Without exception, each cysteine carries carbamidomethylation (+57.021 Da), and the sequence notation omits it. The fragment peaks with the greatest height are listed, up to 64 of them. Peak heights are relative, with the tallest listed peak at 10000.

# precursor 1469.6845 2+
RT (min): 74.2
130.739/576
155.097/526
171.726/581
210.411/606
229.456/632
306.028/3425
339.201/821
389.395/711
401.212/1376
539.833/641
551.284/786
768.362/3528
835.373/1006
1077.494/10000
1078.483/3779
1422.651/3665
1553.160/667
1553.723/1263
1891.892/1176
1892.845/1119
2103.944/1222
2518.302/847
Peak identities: 401.212 -> y3+ +PER | 768.362 -> y6+ +YGF | 1077.494 -> y9+ +PPD | 1422.651 -> y12+ +PTF | 1553.723 -> y13+ +M | 1891.892 -> y16+ +PLQ | 2103.944 -> y18+ +PD | 835.373 -> b8+ | 339.201 -> PLQ internal
Peptide matches:
  YLGDASVEPDPLQMPTFPPDYGFPER | 90%
PTMs: none | Precursor error: +0.5 ppm | Matched intensity: 62% | Bonds covered: 7 of 25 | Source protein: NADH dehydrogenase [ubiquinone] 1 beta subcomplex subunit 7 (NDUFB7, P17568) | Measured neutral mass: 2937.354 Da

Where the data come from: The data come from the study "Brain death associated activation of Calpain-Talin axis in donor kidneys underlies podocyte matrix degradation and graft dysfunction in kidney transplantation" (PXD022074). The sample material stems from Homo sapiens. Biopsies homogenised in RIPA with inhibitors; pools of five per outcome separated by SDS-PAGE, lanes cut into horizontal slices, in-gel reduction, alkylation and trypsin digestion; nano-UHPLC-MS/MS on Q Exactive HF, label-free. Conditions of this sample: run type: fraction series; material: kidney cortex biopsy, pooled; fraction: gel slice 21. Proteins were proteolysed with trypsin. Tandem mass spectra were obtained on Q Exactive HF.